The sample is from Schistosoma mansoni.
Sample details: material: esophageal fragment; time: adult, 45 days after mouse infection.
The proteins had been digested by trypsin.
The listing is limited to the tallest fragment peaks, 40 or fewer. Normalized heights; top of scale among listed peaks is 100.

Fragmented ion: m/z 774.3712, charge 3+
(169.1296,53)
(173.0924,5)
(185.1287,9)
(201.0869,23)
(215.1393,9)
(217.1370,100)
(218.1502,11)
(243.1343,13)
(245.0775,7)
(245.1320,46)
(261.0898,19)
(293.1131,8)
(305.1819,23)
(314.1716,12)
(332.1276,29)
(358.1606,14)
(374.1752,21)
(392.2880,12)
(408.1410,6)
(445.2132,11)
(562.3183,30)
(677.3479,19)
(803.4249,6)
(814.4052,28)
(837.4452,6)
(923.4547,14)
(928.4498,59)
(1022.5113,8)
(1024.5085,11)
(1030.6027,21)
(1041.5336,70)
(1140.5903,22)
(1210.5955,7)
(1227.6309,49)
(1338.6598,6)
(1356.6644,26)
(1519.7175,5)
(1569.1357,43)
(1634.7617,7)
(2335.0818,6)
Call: LMEAIEDYESVLNHDTGVSAK
Probability correct: 99%
Theoretical neutral mass: 2320.0893 Da; Error: +1.1 ppm; From protein: Putative DNAj (Hsp40) homolog, subfamily C, member (G4V985); Protein's organism: Schistosoma mansoni; Order not shown by the fragments: L1-M2, I5-E6, D7-Y8, T16-V18, A20-K21
Fragment ions:
217.1370,a2+
1041.5336,y10+
928.4498,y9+
1227.6309,y12+
245.1320,b2+
562.3183,y6+
332.1276,internal MEA
814.4052,y8+
1356.6644,y13+
305.1819,y3+
201.0869,internal EA
1140.5903,y11+
374.1752,b3+
677.3479,y7+
261.0898,internal ME
358.1606,internal IED
243.1343,internal IE
314.1716,internal EAI
218.1502,y2+
445.2132,b4+
1024.5085,y10-NH3+
215.1393,internal IE-CO
185.1287,internal AI
293.1131,internal YE
245.0775,internal ED
1634.7617,y15+
1210.5955,y12-NH3+
408.1410,internal EDY
1338.6598,y13-H2O+
173.0924,internal EA-CO